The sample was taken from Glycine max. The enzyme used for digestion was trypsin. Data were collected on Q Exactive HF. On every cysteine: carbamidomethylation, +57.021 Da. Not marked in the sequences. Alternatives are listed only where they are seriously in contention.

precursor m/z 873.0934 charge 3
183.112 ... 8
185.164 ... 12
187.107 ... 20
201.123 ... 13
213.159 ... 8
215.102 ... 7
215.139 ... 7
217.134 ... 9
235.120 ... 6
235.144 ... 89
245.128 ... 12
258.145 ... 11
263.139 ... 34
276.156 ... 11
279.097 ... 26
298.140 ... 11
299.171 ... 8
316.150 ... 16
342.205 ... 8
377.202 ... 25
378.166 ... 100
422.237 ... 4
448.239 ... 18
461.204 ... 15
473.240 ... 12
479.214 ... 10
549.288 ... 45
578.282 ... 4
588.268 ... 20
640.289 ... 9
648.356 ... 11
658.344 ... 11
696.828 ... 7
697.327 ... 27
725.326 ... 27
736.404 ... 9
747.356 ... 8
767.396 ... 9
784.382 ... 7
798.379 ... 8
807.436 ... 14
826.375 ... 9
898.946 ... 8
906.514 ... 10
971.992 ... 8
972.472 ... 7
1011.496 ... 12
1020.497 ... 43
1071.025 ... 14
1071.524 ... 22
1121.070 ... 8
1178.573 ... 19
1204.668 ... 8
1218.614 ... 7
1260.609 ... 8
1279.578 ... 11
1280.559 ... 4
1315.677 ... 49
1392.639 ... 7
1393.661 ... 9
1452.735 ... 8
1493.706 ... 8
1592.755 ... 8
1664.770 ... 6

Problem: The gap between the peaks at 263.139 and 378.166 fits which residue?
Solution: The gap comes to 115.027. The residue that fits is aspartate (D), residue mass 115.027.

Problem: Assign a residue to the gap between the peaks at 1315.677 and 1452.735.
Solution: Gap 137.058: histidine (H), residue mass 137.059.

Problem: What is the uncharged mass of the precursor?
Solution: Mass (neutral) 2616.258 Da, computed as (m/z − 1.00728) × 3.

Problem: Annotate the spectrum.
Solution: 276.16 (y2), 377.20 (y3), 448.24 (y4), 549.29 (y5), 648.36 (y6), 1218.61 (y12), 1315.68 (y13), 658.34 (y13²⁺), 1452.74 (y14), 784.38 (y15²⁺), 1020.50 (y19²⁺), 1071.03 (y20²⁺), 263.14 (b2), 378.17 (b3), 578.28 (b5), 258.15 (y2-H2O), 1664.77 (y16-H2O), 1011.50 (y19-H2O²⁺), 245.13 (b2-H2O), 235.14 (a2), 183.11 (VT-H2O internal), 185.16 (VL-CO internal), 187.11 (DV-CO internal), 201.12 (VT internal), 213.16 (VL internal), 215.10 (DV internal), 235.12 (HP internal), 279.10 (YD internal), 298.14 (DVT-H2O internal), 316.15 (DVT internal), 342.21 (EVL internal), 473.24 (PFLD internal), 479.21 (YDVT internal), 588.27 (PFLDD internal), 725.33 (PFLDDH internal), 1071.52 (y20²⁺+i)

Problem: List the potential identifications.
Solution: VYDVTPFLDDHPGGDEVLVTATEK - 99%

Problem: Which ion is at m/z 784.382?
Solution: For m/z 784.382, the assignment is y15²⁺: the last 15 residues (DHPGGDEVLVTATEK), charge 2+.

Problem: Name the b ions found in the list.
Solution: b2, b3 and b5.